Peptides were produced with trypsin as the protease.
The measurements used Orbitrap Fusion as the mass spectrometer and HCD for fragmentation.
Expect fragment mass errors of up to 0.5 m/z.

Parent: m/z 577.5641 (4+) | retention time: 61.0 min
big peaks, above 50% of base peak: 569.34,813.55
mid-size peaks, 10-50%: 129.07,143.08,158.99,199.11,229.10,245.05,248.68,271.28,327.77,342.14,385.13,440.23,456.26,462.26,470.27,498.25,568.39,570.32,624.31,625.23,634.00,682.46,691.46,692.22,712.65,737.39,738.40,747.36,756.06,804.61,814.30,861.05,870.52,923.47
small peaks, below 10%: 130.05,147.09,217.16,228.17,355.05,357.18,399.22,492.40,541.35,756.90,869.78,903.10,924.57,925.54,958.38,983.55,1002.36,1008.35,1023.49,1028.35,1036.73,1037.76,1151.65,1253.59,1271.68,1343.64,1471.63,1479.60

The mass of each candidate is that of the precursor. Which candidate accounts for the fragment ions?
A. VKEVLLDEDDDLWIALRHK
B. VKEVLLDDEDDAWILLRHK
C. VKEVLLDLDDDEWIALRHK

A = VKEVLLDEDDDLWIALRHK.

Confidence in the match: firm
Annotated peaks: 147.09 y1, 440.23 y3, 624.31 y5, 737.39 y6, 923.47 y7, 462.26 y7++, 1036.73 y8, 1151.65 y9, 634.00 y10++, 691.46 y11++, 756.06 y12++, 813.55 y13++, 869.78 y14++, 228.17 b2, 357.18 b3, 456.26 b4, 229.10 b4++, 569.34 b5, 342.14 b6++, 399.22 b7++, 129.07 y1-H2O, 861.05 y14-H2O++, 1023.49 b9-H2O, 541.35 a5, 682.46 b6 or y11-H2O++, 747.36 y12-NH3++ or y12-H2O++, 158.99 Imm-W, 570.32 b5 iso1, 625.23 y5 iso1, 738.40 y6 iso1, 924.57 y7 iso1, 1037.76 y8 iso1